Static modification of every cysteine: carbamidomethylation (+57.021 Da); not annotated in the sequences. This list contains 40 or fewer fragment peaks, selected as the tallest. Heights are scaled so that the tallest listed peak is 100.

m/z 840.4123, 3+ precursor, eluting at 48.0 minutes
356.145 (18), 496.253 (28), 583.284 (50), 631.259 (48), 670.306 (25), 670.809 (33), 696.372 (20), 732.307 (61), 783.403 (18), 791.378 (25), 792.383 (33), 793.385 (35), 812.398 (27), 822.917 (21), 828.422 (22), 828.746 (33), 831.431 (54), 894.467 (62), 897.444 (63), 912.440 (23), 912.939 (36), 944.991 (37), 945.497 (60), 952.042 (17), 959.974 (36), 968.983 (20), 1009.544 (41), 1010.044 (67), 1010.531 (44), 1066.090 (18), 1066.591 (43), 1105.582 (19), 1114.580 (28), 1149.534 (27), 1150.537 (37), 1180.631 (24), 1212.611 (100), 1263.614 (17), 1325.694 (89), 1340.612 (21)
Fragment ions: y4 496.253, y5 583.284, y6 696.372, y7 783.403, y8 897.444, y9 1010.531, y11 1180.631, y17^2 894.467, y18^2 944.991, y21^2 1114.580, b5 631.259, b6 732.307, y18^2 iso1 945.497
Sequence: MCPIETPEGPNIGLINSLSSYAR
Confidence in the match: 60%
Other contenders: MCPLETPEGPNIGLINSLSSYAR 30%
Leucine and isoleucine cannot be told apart here.
Measured neutral mass: 2518.215 Da

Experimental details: The sample was prepared from Staphylococcus aureus. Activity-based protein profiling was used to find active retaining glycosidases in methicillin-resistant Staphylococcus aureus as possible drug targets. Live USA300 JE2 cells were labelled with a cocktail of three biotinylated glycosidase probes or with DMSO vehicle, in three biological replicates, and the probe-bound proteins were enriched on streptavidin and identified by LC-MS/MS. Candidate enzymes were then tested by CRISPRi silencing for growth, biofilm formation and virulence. Proteolytic enzyme: trypsin. Fragment spectra were generated by CID and measured on LTQ Orbitrap.